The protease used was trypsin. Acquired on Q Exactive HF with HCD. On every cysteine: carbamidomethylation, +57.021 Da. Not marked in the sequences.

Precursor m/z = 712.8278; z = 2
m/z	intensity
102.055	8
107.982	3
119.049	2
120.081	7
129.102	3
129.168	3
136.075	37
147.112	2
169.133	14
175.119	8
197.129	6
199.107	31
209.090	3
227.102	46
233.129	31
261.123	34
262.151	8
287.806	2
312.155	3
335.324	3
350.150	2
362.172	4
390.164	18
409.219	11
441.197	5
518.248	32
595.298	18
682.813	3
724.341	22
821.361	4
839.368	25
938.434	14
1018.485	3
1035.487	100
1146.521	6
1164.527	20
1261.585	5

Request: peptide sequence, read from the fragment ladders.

The precursor's neutral mass is 1423.641 Da, given m/z 712.8278 and charge 2+.

The y ladder begins at 19.018 (water plus a proton) and is read from the C-terminus:
y1 175.119: +156.101 = R
y2 262.151: +87.032 = S
y3 409.219: +147.068 = F
y4 595.298: +186.079 = W
y5 724.341: +129.043 = E
y6 839.368: +115.027 = D
y7 938.434: +99.066 = V
y8 1035.487: +97.053 = P
y9 1164.527: +129.040 = E
y10 1261.585: +97.058 = P
Going from the last y ion to the whole peptide (MH+): 163.06 = Y

b series | from N-terminus | start H+ (1.007):
b2 261.123: +260.116 = a gap (could be L/I + M(+15.99), or P + Y, in either order)
b3 390.164: +129.041 = E

This spectrum was matched to YPEPVDEWFSR, which has a computed mass of 1423.641 Da.

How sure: very high, 99%
Annotation:
y8+ 1035.487
internal PE 227.102
imm. Y 136.075
b2+ 261.123
y8++ 518.248
internal PE-CO 199.107
a2+ 233.129
y6+ 839.368
y5+ 724.341
y9+ 1164.527
b3+ 390.164
y4+ 595.298
y7+ 938.434
internal PV-CO 169.133
y3+ 409.219
y1+ 175.119
imm. E 102.055
y2+ 262.151
imm. F 120.081
internal PV 197.129
y9-H2O+ 1146.521
internal EPVD 441.197
y10+ 1261.585
y6-H2O+ 821.361
a3+ 362.172
internal PE-H2O 209.090
internal PVD 312.155